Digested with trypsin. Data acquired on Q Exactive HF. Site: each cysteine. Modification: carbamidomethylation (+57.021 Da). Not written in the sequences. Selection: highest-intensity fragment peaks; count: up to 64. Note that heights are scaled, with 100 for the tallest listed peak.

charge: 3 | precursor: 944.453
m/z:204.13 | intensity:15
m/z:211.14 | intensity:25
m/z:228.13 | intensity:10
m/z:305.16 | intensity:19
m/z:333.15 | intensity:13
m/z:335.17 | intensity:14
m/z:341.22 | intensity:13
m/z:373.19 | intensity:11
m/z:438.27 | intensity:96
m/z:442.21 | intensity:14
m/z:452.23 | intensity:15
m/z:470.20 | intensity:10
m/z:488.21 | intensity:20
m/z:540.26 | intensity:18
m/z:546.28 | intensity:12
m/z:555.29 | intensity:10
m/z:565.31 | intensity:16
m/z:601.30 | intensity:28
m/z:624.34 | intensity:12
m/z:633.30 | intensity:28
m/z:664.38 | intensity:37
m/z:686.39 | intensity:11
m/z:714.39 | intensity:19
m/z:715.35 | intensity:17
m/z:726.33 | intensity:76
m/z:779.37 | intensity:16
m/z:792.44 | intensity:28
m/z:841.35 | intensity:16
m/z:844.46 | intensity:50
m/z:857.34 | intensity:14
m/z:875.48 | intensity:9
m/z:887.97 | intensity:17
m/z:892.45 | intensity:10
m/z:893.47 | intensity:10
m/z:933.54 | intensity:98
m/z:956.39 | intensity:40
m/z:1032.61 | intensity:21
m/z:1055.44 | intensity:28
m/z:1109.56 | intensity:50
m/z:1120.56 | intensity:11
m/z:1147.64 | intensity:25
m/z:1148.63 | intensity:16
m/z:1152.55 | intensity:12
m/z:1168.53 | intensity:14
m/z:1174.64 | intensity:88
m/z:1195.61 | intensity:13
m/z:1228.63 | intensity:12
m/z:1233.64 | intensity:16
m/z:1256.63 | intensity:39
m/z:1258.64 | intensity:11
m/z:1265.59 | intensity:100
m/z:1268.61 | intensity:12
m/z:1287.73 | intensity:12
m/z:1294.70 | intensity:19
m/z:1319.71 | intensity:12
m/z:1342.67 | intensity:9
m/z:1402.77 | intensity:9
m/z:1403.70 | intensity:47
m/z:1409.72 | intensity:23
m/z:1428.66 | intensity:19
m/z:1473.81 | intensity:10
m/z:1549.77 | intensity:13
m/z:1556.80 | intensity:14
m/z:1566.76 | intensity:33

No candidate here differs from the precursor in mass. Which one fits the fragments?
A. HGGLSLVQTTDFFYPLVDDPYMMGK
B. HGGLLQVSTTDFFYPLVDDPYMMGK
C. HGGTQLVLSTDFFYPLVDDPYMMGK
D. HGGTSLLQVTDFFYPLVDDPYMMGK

The answer is A.

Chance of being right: 99%
Assignments:
| m/z | ion |
|---|---|
| 204.13 | y2 |
| 211.14 | int(PL) |
| 228.13 | int(VQ) |
| 335.17 | y3 |
| 452.23 | b5 |
| 540.26 | int(PLVDD) |
| 546.28 | b11-H2O++ |
| 555.29 | b11++ |
| 565.31 | b6 |
| 633.30 | y11++ |
| 664.38 | b7 |
| 726.33 | y6 |
| 779.37 | y13-H2O++ |
| 792.44 | b8 |
| 841.35 | y7 |
| 875.48 | b9-H2O |
| 893.47 | b9 |
| 956.39 | y8 |
| 1055.44 | y9 |
| 1109.56 | b11 |
| 1168.53 | y10 |
| 1228.63 | a12 |
| 1256.63 | b12 |
| 1265.59 | y11 |
| 1403.70 | b13 |
| 1428.66 | y12 |
| 1566.76 | b14 |
Apparently also in the isolation window: AGGFFDFDVPVIGEPPPK (2+, m/z 944.97): b4 333.15, y3 341.22, y4 438.27, y9 933.54, y10 1032.61, y11 1147.64, y12 1294.70, y13 1409.72, y14 1556.80